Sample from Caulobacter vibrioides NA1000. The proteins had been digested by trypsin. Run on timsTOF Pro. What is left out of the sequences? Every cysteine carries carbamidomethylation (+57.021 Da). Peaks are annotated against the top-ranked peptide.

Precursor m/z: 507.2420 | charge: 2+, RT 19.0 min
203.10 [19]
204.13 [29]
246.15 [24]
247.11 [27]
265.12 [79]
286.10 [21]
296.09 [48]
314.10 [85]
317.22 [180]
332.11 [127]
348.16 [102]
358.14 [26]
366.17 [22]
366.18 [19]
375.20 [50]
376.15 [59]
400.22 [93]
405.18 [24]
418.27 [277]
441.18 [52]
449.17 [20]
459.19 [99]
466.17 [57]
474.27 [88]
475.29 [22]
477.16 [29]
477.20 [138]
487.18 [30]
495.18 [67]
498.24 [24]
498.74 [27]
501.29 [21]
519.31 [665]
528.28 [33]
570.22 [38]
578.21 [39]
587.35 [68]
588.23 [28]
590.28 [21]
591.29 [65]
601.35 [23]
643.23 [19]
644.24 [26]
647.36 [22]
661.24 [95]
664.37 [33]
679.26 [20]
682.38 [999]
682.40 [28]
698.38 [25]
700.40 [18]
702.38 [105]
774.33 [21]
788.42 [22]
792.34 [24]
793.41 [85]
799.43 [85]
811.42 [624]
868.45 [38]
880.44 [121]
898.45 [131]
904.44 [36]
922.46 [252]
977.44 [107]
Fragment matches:
204.13 → y2 +GK
317.22 → y3 +I
418.27 → y4 +T
519.31 → y5 +T
682.38 → y6 +Y
811.42 → y7 +E
898.45 → y8 +S
332.11 → b3 +N[Deamidated]SE
495.18 → b4 +Y
664.37 → y6-H2O
793.41 → y7-H2O
880.44 → y8-H2O
314.10 → b3-H2O
477.16 → b4-H2O
578.21 → b5-H2O
679.26 → b6-H2O
792.34 → b7-H2O
498.24 → parent-H2O^2
498.74 → parent-NH3^2
203.10 → int. TT
247.11 → int. YT-H2O
265.12 → int. YT
Proposed peptide: N[Deamidated]SEYTTIGK
Match probability: 0.99
Alternatives: n/a
Chemical formula: C43H68N10O18
Protein's organism: Caulobacter vibrioides
Precursor neutral mass: 1012.469 Da